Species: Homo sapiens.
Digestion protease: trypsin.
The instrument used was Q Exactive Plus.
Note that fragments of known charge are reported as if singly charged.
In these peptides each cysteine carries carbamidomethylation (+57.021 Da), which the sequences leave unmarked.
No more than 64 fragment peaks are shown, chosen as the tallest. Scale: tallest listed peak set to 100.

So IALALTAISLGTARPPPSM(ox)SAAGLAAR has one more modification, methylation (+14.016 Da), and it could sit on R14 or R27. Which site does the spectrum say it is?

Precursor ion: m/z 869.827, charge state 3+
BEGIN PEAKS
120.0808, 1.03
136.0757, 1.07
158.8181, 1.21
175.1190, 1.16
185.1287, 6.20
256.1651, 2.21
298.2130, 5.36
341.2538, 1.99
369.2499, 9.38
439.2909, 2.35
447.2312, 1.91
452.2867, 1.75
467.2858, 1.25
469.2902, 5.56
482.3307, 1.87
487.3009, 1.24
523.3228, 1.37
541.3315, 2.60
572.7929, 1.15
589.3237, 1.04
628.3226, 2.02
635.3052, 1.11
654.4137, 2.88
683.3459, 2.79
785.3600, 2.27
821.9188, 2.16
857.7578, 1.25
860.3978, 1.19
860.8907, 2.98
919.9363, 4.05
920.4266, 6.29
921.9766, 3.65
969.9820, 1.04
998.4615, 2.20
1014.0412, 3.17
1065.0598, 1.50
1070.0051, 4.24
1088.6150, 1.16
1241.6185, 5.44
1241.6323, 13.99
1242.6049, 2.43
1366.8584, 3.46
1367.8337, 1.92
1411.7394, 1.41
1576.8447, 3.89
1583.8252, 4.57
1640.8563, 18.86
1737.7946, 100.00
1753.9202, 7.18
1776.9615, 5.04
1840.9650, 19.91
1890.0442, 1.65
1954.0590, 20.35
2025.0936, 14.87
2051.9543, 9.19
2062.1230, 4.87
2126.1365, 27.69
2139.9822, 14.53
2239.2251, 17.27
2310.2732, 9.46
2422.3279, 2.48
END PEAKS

Ion evidence (y5 at 487.3009, y13 at 1241.6323 and b14 at 1366.8584) fits R14, not R27. It is on R14, making the peptide IALALTAISLGTAR(me)PPPSM(ox)SAAGLAAR.

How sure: 85%
Matched peaks: 175.12 = y1, 487.30 = y5, 572.79 = y12^2+, 1241.63 = y13, 1411.74 = y14, 1583.83 = y16, 1640.86 = y17, 1753.92 = y18, 1840.97 = y19, 1954.06 = y20, 2025.09 = y21, 2126.14 = y22, 2239.23 = y23, 2310.27 = y24, 185.13 = b2, 298.21 = b3, 369.25 = b4, 482.33 = b5, 654.41 = b7, 1366.86 = b14, 1776.96 = y19-64, 341.25 = a4, 256.17 = int(ALA)